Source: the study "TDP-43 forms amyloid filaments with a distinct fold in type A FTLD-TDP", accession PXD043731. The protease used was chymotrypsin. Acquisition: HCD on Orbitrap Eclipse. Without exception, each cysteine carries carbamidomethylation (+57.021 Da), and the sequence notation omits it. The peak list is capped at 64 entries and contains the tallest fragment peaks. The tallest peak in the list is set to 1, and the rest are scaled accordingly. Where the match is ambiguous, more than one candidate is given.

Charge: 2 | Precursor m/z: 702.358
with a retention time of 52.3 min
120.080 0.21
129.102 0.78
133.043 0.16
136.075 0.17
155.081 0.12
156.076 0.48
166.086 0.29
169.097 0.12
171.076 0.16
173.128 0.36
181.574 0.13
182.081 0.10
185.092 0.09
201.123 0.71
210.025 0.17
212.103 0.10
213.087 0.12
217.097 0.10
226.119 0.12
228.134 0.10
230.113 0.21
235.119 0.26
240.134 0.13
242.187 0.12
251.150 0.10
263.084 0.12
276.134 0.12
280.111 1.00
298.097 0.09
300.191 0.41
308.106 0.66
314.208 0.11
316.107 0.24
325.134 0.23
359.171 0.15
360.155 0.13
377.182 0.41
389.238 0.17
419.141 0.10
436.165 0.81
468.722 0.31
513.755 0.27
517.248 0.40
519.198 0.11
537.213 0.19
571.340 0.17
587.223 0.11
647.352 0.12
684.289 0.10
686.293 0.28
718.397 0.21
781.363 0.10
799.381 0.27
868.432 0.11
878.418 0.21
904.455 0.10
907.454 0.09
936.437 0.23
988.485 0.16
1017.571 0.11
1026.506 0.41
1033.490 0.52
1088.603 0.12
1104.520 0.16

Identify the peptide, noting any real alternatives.
SLVAPHLVEAACH (confidence 0.99)

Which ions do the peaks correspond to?
imm C(cam) 133.043 | y1 156.076 | a2 173.128 | b2 201.123 | y2-H2O 298.097 | b3 300.191 | y2 316.107 | y8++ 468.722 | y9++ 517.248 | y5 587.223 | internal PHLVEA 647.352 | y6 686.293 | y7-H2O 781.363 | y7 799.381 | y8 936.437 | b10 1017.571 | y9 1033.490 | b11 1088.603 | y10 1104.520

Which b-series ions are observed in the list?
b2, b3, b10 and b11.

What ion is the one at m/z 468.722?
The ion at m/z 468.722 is y8++, corresponding to the last 8 residues (HLVEAACH), charge 2+.

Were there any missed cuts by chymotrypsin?
Number missed: 2, directly after L2 and L7.

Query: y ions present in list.
y1, y2, y5, y6, y7, y8, y9 and y10.